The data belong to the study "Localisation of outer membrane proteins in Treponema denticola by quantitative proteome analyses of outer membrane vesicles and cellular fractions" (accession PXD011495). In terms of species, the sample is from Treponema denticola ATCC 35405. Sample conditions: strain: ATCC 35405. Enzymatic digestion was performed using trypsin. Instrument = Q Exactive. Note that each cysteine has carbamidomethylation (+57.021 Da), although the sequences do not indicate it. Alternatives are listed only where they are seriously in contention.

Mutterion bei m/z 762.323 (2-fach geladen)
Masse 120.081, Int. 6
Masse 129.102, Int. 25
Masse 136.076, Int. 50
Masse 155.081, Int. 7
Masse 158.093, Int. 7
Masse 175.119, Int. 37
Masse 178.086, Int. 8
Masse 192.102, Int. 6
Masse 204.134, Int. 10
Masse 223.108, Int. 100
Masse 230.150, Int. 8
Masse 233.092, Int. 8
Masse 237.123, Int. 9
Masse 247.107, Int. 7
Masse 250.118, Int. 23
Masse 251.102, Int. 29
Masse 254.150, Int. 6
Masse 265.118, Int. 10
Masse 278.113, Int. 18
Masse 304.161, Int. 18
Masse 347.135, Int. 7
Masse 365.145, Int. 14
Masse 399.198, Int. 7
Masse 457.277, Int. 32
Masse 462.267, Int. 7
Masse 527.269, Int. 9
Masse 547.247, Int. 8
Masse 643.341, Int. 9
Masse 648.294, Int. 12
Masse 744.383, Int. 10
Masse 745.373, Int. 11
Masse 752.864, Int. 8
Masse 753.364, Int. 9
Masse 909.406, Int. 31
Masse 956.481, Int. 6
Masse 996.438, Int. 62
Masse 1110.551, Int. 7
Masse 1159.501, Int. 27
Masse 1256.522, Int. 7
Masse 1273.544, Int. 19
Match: SYNYSFNTNEER (99%)
Modifications: none | Backbone bonds with an ion: 8 of 11 | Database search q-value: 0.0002 | Precursor neutral mass: 1522.631 Da | Residues whose order the peaks leave open: S1-Y2, F6-N7, N9-E10
Identified fragments:
Masse 120.081, Int. 6 imm. F
Masse 129.102, Int. 25 n/a
Masse 136.076, Int. 50 imm. Y
Masse 155.081, Int. 7 n/a
Masse 158.093, Int. 7 y1-NH3
Masse 175.119, Int. 37 y1
Masse 178.086, Int. 8 n/a
Masse 192.102, Int. 6 n/a
Masse 204.134, Int. 10 n/a
Masse 223.108, Int. 100 a2
Masse 230.150, Int. 8 n/a
Masse 233.092, Int. 8 b2-H2O
Masse 237.123, Int. 9 n/a
Masse 247.107, Int. 7 n/a
Masse 250.118, Int. 23 YN-CO internal
Masse 251.102, Int. 29 b2
Masse 254.150, Int. 6 n/a
Masse 265.118, Int. 10 n/a
Masse 278.113, Int. 18 YN internal
Masse 304.161, Int. 18 y2
Masse 347.135, Int. 7 b3-H2O
Masse 365.145, Int. 14 b3
Masse 399.198, Int. 7 n/a
Masse 457.277, Int. 32 n/a
Masse 462.267, Int. 7 n/a
Masse 527.269, Int. 9 n/a
Masse 547.247, Int. 8 y4
Masse 643.341, Int. 9 n/a
Masse 648.294, Int. 12 y5
Masse 744.383, Int. 10 n/a
Masse 745.373, Int. 11 n/a
Masse 752.864, Int. 8 n/a
Masse 753.364, Int. 9 n/a
Masse 909.406, Int. 31 y7
Masse 956.481, Int. 6 n/a
Masse 996.438, Int. 62 y8
Masse 1110.551, Int. 7 n/a
Masse 1159.501, Int. 27 y9
Masse 1256.522, Int. 7 y10-NH3
Masse 1273.544, Int. 19 y10